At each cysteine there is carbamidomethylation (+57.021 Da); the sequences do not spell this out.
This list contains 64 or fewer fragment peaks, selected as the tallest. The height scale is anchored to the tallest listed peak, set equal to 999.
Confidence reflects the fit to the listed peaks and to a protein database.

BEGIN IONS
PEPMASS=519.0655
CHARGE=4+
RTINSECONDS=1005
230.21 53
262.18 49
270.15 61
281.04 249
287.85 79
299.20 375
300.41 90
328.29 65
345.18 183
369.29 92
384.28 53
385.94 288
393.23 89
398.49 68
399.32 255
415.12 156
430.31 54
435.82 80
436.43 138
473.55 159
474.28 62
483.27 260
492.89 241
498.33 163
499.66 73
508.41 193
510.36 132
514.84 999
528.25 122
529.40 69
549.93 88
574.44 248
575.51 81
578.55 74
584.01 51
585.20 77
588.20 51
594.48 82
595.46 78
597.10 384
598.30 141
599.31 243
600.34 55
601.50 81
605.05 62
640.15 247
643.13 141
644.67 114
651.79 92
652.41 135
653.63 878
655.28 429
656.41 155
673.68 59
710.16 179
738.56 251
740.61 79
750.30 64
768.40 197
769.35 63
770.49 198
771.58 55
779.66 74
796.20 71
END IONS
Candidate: RLVNDGLIIRKPVTVHSR
How sure: 99%
Other possibilities: none
PTMs: none
Formula: C91H161N31O24
Theoretical neutral mass: 2072.2331 Da
Precursor error: -0.1 ppm
Intensity explained: 48%
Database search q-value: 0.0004
Protein: Large ribosomal subunit protein eL19 (rpl-19, O02639)
Position in protein: 43-60
Protein's organism: Caenorhabditis elegans
Neutral mass: 2072.233 Da
Order not shown by the fragments: R1-L2, I9-K11, P12-V13, T14-V15, S17-R18
Assigned peaks:
* 262.18 = y2
* 270.15 = b2
* 328.29 = b6++
* 369.29 = b3
* 399.32 = y3
* 483.27 = b4
* 514.84 = p-H2O++++
* 597.10 = y10++
* 599.31 = y5
* 600.34 = y5 isotope
* 640.15 = b11++
* 653.63 = y11++
* 655.28 = b6
* 656.41 = b6 isotope
* 710.16 = y12++
* 738.56 = y13++
* 768.40 = b7
* 769.35 = b7 isotope
* 796.20 = y14++

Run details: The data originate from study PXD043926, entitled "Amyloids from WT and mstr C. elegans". The sample was prepared from Caenorhabditis elegans. Young adult worms homogenized in NP-40 lysis buffer, Benzonase-treated; insoluble pellet washed, amyloids recovered in water washes and salted out with 200 mM NaCl; trypsin and chymotrypsin digestion; Orbitrap Fusion Lumos LC-MS/MS. Digestion protease: trypsin. Instrument: Orbitrap Fusion Lumos, HCD. Fragment m/z values are accurate only to about 0.5.